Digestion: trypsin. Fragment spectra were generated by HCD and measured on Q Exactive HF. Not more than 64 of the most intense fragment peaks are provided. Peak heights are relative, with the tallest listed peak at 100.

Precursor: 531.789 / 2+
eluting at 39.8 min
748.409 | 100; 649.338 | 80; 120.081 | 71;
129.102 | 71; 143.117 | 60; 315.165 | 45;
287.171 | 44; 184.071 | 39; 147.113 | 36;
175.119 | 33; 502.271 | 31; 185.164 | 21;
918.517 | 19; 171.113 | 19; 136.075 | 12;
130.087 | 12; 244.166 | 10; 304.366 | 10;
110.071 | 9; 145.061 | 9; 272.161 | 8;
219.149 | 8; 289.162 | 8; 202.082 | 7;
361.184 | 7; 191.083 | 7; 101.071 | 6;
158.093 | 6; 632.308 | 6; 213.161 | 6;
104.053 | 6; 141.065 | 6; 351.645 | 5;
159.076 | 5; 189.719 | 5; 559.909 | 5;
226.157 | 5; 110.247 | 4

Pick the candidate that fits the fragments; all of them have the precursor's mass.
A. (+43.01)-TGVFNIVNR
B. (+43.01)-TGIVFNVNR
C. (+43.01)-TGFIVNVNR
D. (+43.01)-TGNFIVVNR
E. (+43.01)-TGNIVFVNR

(+43.01)-TGIVFNVNR, listed as B. Match counts for b and y ions: 5 for A, 9 for B, 6 for C, 5 for D and 5 for E.

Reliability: probable
Identified fragments: 175.12 is y1, 289.16 is y2, 502.27 is y4, 649.34 is y5, 748.41 is y6, 918.52 is y8, 145.06 is b1, 202.08 is b2, 315.17 is b3, 158.09 is y1-NH3, 632.31 is y5-NH3, 184.07 is b2-H2O, 287.17 is a3, 143.12 is int. GI-CO, 171.11 is int. GI, 185.16 is int. IV-CO, 213.16 is int. IV, 361.18 is int. VFN, 120.08 is immonium F